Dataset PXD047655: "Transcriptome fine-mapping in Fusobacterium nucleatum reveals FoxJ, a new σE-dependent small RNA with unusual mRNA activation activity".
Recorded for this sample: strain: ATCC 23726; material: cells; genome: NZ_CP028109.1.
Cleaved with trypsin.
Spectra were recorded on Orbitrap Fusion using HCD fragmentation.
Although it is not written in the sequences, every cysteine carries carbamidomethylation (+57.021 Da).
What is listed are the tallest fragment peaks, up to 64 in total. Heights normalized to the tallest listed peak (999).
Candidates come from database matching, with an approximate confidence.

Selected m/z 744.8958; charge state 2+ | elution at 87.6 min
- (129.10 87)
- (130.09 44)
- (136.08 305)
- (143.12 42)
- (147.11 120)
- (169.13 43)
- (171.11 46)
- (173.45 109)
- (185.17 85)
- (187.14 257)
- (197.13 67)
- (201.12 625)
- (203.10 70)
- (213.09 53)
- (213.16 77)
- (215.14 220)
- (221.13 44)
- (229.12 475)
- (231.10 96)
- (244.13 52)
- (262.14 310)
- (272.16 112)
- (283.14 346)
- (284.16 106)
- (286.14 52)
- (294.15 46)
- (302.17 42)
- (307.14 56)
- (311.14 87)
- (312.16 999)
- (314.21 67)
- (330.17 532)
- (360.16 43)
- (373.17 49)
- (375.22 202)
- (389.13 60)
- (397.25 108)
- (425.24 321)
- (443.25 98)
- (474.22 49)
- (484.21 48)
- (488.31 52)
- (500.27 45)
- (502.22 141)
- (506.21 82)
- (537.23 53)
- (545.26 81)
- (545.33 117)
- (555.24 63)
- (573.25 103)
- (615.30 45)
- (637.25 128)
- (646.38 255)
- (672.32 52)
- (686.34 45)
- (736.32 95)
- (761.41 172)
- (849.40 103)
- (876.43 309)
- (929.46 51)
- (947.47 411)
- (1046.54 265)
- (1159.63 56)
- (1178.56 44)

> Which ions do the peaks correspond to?
- 147.11: y1 +K
- 262.14: y2 +D
- 375.22: y3 +I
- 488.31: y4 +L
- 545.33: y5 +G
- 646.38: y6 +T
- 761.41: y7 +D
- 876.43: y8 +N(deam)
- 947.47: y9 +A
- 1046.54: y10 +V
- 1159.63: y11 +I
- 229.12: b2 +DL
- 330.17: b3 +T
- 443.25: b4 +I
- 129.10: y1-H2O
- 130.09: y1-NH3
- 244.13: y2-H2O
- 929.46: y9-H2O
- 312.16: b3-H2O
- 425.24: b4-H2O
- 201.12: a2
- 302.17: a3
- 143.12: VA-CO internal
- 171.11: VA internal
- 185.17: IV-CO internal
- 187.14: LT-CO internal
- 197.13: LT-H2O internal
- 213.16: IV internal
- 215.14: LT internal
- 272.16: TGL internal
- 286.14: VAN(deam) internal
- 314.21: TIV internal
- 389.13: N(deam)DTG internal

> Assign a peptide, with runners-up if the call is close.
DLTIVAN(deam)DTGLIDK, secure, 99%

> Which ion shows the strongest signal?
Peak at m/z 312.16, assigned b3-H2O: the first 3 residues (DLT), charge 1+ after loss of water.